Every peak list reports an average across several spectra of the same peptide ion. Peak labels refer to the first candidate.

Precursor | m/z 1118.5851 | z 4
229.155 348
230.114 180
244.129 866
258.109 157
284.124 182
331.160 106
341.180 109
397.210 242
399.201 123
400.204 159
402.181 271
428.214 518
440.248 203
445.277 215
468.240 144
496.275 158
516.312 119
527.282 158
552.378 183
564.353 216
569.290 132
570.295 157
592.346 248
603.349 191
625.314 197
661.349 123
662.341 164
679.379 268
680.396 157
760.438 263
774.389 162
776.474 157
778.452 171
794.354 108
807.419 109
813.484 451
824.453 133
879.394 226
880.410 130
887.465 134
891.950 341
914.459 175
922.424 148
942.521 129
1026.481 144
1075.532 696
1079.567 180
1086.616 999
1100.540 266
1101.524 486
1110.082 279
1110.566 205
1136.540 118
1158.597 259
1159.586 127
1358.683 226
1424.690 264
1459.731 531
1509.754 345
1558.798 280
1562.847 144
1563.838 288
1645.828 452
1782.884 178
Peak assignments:
  402.181 QWS internal
  445.277 y4
  516.312 y5
  527.282 y10-H2O^2
  603.349 y6
  813.484 y8
  891.950 y17^2
  942.521 y9
  1110.082 y21-H2O^2
  1110.566 y21-NH3^2
  1158.597 y11
  1159.586 y11+i
  1358.683 y13
  1459.731 y14
  1558.798 y15
  1645.828 y16
  1782.884 y17
What it could be:
- FKQWSN[Deamidated]AVEFLPEIKPYRLDLLHSVTAESEEPLSAGQIK, 0.90
Elemental formula: C205H316N50O62
Share of listed intensity explained: 28%
Backbone bonds with an ion: 11 of 38
Source protein: tRNA U34 carboxymethyltransferase (cmoB, P76291)
Residues whose order the peaks leave open: F1-L22, A27-E28, S29-E30, P32-L33, G36-K39

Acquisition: Organism of origin: Escherichia coli. The fragments were produced by HCD.